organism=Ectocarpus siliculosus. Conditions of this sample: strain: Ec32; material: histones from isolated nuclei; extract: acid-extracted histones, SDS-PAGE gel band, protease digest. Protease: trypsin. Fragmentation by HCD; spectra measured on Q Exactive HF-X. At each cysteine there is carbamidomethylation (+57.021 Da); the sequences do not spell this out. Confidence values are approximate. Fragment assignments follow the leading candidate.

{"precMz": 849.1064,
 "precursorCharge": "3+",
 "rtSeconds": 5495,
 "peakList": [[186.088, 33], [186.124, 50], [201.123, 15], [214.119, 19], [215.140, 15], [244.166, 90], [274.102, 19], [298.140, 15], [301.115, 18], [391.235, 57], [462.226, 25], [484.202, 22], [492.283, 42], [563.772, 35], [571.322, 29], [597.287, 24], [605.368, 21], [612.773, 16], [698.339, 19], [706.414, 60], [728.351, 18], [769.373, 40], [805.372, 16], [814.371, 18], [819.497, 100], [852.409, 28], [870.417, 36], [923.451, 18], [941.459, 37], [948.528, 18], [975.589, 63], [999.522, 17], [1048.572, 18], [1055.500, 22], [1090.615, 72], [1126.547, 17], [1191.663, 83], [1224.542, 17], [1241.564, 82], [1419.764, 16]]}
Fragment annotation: [(244.166, "y2 +PK"), (391.235, "y3 +F"), (492.283, "y4 +T"), (605.368, "y5 +I"), (706.414, "y6 +T"), (819.497, "y7 +L"), (975.589, "y9 +GV"), (1090.615, "y10 +D"), (1191.663, "y11 +T"), (1419.764, "y13 +DL"), (597.287, "b6"), (698.339, "b7 +T"), (769.373, "b8 +A"), (870.417, "b9 +T"), (941.459, "b10 +A"), (1055.500, "b11 +N"), (1126.547, "b12 +A"), (1241.564, "b13 +D"), (852.409, "b9-H2O"), (923.451, "b10-H2O"), (1224.542, "b13-NH3"), (186.088, "int AN"), (215.140, "int LT"), (274.102, "int TDG"), (298.140, "int PEA"), (301.115, "int NAD"), (484.202, "int PEAAD")]
Sequence: LPEAADTATANADLTDGVLTITFPK - leaning; alternatively PLEAADTATANADLTDGVLTITFPK - doubtful
Measured neutral mass: 2544.297 Da